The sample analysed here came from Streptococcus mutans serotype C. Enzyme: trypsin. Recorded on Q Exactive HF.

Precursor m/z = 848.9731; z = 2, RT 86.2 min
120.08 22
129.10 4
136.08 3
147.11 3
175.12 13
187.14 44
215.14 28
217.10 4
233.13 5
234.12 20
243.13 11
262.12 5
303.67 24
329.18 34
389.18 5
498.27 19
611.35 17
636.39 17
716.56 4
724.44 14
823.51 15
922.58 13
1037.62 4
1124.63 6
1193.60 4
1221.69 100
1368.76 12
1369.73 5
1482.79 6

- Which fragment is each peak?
  - 175.12: y_1
- 498.27: y_4
- 611.35: y_5
- 724.44: y_6
- 823.51: y_7
- 922.58: y_8
- 1037.62: y_9
- 1124.63: y_10
- 1221.69: y_11
- 1368.76: y_12
- 1482.79: y_13
- 215.14: b_2
- 329.18: b_3
- 187.14: a_2
- 120.08: imm. F

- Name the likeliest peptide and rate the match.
  1. TINFPSDVVLISVHR: near certain